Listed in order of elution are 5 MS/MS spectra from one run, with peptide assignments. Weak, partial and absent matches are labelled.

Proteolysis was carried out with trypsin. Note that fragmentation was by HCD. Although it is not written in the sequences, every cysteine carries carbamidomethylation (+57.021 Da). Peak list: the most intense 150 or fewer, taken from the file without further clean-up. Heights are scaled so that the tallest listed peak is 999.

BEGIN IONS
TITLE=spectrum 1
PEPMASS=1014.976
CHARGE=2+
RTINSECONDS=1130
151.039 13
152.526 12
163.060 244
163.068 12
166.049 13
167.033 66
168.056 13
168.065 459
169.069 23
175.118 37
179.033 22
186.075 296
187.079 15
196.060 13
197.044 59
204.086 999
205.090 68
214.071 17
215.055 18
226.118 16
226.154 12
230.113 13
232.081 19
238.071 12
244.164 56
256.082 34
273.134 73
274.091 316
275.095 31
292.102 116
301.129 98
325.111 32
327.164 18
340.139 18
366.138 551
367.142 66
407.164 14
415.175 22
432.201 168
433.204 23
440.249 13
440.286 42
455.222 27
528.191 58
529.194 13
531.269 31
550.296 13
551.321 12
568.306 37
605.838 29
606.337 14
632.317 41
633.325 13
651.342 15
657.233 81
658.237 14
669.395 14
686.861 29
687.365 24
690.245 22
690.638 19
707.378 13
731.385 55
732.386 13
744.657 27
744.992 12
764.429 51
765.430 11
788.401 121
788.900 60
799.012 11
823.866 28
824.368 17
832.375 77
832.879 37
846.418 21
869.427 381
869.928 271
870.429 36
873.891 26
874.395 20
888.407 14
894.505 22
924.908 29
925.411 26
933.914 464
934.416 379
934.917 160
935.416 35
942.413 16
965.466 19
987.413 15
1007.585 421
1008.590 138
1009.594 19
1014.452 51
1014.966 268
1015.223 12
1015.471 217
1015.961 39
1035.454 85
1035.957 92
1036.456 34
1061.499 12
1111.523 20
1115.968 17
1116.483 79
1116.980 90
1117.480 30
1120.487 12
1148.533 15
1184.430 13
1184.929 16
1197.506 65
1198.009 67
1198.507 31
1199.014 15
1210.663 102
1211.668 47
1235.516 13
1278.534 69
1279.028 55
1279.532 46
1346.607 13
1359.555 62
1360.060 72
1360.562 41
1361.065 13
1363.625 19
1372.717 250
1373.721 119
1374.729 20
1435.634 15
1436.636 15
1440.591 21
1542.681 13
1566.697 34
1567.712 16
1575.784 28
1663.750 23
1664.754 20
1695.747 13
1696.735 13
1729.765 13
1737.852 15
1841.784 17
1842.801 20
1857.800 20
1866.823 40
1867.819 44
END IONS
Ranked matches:
- IPQT[Glycan:O-HexNAc2Hex2NeuAc1]QPVPK (prob. 0.90)
Mods: O-linked sugar of composition HexNAc2Hex2NeuAc1 on T4
Backbone bonds with an ion: 5 of 8
Matched peaks:
m/z 168.065: oxonium HexNAc-2H2O
m/z 169.069: oxonium HexNAc-2H2O+i
m/z 186.075: oxonium HexNAc-H2O
m/z 187.079: oxonium HexNAc-H2O+i
m/z 204.086: oxonium HexNAc
m/z 205.090: oxonium HexNAc+i
m/z 226.118: int(PQ)
m/z 226.154: y2-18
m/z 230.113: int(QT)
m/z 244.164: y2
m/z 274.091: oxonium NeuAc-H2O
m/z 275.095: oxonium NeuAc-H2O+i
m/z 292.102: oxonium NeuAc
m/z 327.164: int(PQT)
m/z 366.138: oxonium HexHexNAc
m/z 367.142: oxonium HexHexNAc+i
m/z 440.249: b4
m/z 440.286: y4
m/z 455.222: int(PQTQ)
m/z 528.191: oxonium Hex2HexNAc
m/z 529.194: oxonium Hex2HexNAc+i
m/z 550.296: b5-18
m/z 551.321: y5-17
m/z 568.306: b5
m/z 605.838: Y1^2
m/z 606.337: Y1^2+i
m/z 651.342: int(PQTQPV)
m/z 657.233: oxonium HexHexNAcNeuAc
m/z 658.237: oxonium HexHexNAcNeuAc+i
m/z 669.395: y6
m/z 764.429: b7
m/z 765.430: b7+i
m/z 894.505: y8
m/z 1007.585: Y0
m/z 1008.590: Y0+i
m/z 1009.594: Y0+2i
m/z 1210.663: Y1
m/z 1211.668: Y1+i

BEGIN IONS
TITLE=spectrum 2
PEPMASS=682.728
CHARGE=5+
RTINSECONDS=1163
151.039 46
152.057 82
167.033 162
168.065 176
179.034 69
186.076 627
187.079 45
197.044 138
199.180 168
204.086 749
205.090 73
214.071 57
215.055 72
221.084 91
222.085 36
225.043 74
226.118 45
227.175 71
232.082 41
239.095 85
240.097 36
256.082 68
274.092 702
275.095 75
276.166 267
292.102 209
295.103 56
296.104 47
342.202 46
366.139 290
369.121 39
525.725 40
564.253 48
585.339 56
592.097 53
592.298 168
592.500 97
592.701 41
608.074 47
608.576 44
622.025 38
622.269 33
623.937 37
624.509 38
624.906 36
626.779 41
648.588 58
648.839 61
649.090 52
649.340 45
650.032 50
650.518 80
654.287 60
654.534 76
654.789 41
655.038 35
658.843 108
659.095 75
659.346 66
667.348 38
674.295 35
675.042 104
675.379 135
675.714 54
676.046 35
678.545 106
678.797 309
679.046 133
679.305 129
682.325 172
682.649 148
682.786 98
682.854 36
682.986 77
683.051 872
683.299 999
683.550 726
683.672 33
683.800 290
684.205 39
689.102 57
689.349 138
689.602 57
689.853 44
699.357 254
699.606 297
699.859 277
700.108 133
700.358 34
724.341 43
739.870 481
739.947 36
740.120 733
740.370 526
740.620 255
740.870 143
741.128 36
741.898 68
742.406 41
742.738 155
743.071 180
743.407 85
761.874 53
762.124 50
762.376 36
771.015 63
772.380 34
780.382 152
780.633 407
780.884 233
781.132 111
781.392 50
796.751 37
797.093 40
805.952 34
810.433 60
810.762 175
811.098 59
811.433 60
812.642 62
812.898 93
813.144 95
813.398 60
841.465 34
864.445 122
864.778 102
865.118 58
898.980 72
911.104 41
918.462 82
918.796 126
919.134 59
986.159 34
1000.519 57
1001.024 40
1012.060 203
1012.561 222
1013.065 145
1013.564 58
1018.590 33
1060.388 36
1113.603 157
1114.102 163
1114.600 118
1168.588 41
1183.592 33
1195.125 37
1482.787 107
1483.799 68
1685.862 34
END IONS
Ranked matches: unassigned

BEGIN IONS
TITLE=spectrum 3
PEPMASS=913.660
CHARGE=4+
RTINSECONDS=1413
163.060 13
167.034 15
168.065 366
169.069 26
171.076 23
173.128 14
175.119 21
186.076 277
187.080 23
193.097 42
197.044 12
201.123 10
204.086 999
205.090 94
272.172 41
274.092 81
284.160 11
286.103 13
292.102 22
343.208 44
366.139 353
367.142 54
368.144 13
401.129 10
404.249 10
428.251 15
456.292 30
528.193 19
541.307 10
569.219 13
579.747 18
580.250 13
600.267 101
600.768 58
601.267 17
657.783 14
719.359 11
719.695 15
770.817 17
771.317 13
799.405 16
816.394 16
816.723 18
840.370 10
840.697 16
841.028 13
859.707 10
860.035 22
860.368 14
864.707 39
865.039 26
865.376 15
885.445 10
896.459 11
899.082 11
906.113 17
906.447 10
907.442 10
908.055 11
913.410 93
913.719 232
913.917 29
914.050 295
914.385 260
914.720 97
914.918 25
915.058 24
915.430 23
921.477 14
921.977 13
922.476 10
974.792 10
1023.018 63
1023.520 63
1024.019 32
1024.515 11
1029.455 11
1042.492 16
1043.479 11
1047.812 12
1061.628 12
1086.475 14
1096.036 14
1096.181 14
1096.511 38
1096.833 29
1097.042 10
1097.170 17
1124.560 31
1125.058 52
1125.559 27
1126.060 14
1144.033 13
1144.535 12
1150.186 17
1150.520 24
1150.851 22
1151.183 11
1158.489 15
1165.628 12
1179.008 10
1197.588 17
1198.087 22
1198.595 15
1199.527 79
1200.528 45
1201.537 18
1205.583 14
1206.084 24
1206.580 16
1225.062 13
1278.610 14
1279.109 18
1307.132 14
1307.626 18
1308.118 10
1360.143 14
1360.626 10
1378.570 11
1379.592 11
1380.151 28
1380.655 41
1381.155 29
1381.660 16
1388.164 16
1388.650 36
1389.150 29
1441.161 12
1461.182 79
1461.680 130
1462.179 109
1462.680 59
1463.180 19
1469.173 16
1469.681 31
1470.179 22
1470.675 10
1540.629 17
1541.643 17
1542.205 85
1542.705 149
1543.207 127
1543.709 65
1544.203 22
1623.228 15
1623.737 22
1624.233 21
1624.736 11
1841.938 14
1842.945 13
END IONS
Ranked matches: unknown

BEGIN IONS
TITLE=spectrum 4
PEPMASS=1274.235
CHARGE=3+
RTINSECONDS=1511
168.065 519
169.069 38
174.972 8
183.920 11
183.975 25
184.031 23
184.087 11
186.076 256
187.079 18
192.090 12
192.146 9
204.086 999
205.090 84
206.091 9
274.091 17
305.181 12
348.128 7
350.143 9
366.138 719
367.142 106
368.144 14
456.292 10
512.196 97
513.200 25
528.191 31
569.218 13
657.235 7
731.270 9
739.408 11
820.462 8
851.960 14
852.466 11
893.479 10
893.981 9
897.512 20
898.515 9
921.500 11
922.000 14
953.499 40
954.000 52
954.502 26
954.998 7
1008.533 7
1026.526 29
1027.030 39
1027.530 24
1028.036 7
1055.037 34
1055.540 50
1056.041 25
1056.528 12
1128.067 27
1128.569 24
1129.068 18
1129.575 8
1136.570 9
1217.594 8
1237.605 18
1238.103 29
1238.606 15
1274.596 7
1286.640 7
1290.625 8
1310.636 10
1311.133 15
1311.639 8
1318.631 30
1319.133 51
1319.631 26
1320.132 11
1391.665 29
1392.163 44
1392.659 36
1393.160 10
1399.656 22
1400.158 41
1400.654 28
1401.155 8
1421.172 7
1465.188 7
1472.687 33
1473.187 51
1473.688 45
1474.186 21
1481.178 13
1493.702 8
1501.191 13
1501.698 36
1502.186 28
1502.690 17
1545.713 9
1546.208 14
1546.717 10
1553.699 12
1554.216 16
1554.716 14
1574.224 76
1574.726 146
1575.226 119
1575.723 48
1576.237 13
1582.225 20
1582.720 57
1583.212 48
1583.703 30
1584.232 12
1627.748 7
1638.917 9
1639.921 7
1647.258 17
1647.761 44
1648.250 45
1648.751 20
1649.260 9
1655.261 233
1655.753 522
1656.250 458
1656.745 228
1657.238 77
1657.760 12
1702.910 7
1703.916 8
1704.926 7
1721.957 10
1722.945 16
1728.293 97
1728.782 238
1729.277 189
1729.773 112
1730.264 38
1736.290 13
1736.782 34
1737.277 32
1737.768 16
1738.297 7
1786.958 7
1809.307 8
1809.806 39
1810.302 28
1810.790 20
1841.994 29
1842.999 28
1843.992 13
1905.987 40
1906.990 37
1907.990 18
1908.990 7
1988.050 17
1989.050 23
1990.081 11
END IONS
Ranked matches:
- VTVRPGESVM[Oxidation]VNISAK carrying about 2118 Da of N-glycan of unsettled composition (prob. 0.90)
Matched peaks:
m/z 168.065: oxonium HexNAc-2H2O
m/z 169.069: oxonium HexNAc-2H2O+i
m/z 186.076: oxonium HexNAc-H2O
m/z 187.079: oxonium HexNAc-H2O+i
m/z 204.086: oxonium HexNAc
m/z 205.090: oxonium HexNAc+i
m/z 206.091: oxonium HexNAc+2i
m/z 305.181: y3
m/z 366.138: oxonium HexHexNAc
m/z 367.142: oxonium HexHexNAc+i
m/z 368.144: oxonium HexHexNAc+2i
m/z 456.292: b4
m/z 512.196: oxonium HexHexNAcFuc
m/z 513.200: oxonium HexHexNAcFuc+i
m/z 528.191: oxonium Hex2HexNAc
m/z 739.408: b7
m/z 851.960: Y0^2
m/z 852.466: Y0^2+i
m/z 953.499: Y1^2
m/z 954.000: Y1^2+i
m/z 954.502: Y1^2+2i
m/z 954.998: Y1^2+3i
m/z 1026.526: Y1+Fuc^2
m/z 1027.030: Y1+Fuc^2+i
m/z 1027.530: Y1+Fuc^2+2i
m/z 1028.036: Y1+Fuc^2+3i
m/z 1055.037: Y2^2
m/z 1055.540: b10-17
m/z 1128.067: Y2+Fuc^2
m/z 1128.569: Y2+Fuc^2+i
m/z 1129.068: Y2+Fuc^2+2i
m/z 1129.575: Y2+Fuc^2+3i
m/z 1905.987: Y1
m/z 1906.990: Y1+i
m/z 1907.990: Y1+2i
m/z 1908.990: Y1+3i

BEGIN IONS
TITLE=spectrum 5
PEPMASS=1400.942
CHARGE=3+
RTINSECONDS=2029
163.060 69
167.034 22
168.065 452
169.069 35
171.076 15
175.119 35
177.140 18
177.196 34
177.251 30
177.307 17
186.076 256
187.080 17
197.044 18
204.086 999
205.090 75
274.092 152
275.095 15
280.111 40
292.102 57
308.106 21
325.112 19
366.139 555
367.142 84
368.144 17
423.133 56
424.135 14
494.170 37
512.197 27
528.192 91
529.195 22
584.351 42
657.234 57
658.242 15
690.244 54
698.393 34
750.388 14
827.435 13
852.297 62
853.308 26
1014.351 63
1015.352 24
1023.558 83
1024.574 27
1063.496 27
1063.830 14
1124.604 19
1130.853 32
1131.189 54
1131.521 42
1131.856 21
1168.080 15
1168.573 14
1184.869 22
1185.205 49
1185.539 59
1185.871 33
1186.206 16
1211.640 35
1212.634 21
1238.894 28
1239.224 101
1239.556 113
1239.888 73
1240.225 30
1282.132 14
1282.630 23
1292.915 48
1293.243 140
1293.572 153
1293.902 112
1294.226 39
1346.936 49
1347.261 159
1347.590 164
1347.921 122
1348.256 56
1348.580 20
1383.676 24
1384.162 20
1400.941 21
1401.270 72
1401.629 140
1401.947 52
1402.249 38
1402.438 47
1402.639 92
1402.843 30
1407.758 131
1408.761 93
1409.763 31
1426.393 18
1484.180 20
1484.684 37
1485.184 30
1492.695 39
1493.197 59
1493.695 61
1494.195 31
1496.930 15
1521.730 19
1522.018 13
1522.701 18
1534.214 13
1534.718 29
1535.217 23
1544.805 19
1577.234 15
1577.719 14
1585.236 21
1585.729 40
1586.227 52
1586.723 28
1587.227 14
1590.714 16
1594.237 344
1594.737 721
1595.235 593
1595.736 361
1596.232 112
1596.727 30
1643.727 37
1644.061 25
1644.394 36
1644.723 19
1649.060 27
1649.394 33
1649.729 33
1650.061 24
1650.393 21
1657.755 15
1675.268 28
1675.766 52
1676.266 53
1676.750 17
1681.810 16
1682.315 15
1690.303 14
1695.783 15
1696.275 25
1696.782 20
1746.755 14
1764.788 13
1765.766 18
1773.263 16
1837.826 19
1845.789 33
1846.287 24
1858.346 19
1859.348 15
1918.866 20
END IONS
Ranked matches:
- CFDAMEVDALNSSHPVSTPVENPAQIR with an N-glycan of about 1216 Da, composition not settled (prob. 0.90)
Matched peaks:
m/z 168.065: oxonium HexNAc-2H2O
m/z 169.069: oxonium HexNAc-2H2O+i
m/z 175.119: y1
m/z 186.076: oxonium HexNAc-H2O
m/z 187.080: oxonium HexNAc-H2O+i
m/z 204.086: oxonium HexNAc
m/z 205.090: oxonium HexNAc+i
m/z 280.111: a2
m/z 308.106: b2
m/z 366.139: oxonium HexHexNAc
m/z 367.142: oxonium HexHexNAc+i
m/z 368.144: oxonium HexHexNAc+2i
m/z 423.133: b3
m/z 424.135: b3+i
m/z 494.170: b4
m/z 528.192: oxonium Hex2HexNAc
m/z 529.195: oxonium Hex2HexNAc+i
m/z 584.351: y5
m/z 698.393: y6
m/z 827.435: y7
m/z 1023.558: y9
m/z 1124.604: y10
m/z 1130.853: Y2^3
m/z 1131.189: Y2^3+i
m/z 1131.521: Y2^3+2i
m/z 1131.856: Y2^3+3i
m/z 1184.869: Y3^3
m/z 1185.205: Y3^3+i
m/z 1185.539: Y3^3+2i
m/z 1185.871: Y3^3+3i
m/z 1211.640: y11
m/z 1212.634: y11+i
m/z 1238.894: Y4^3
m/z 1239.224: Y4^3+i
m/z 1239.556: Y4^3+2i
m/z 1239.888: Y4^3+3i
m/z 1292.915: Y5^3
m/z 1293.243: Y5^3+i
m/z 1293.572: Y5^3+2i
m/z 1293.902: Y5^3+3i
m/z 1400.941: parent^3
m/z 1401.270: parent^3+i
m/z 1407.758: y13
m/z 1408.761: y13+i
m/z 1409.763: y13+2i
m/z 1492.695: Y0^2
m/z 1493.197: Y0^2+i
m/z 1493.695: Y0^2+2i
m/z 1494.195: Y0^2+3i
m/z 1544.805: y14
m/z 1594.237: Y1^2
m/z 1594.737: Y1^2+i
m/z 1595.235: Y1^2+2i
m/z 1595.736: Y1^2+3i
m/z 1695.783: Y2^2
m/z 1696.275: Y2^2+i
m/z 1696.782: Y2^2+2i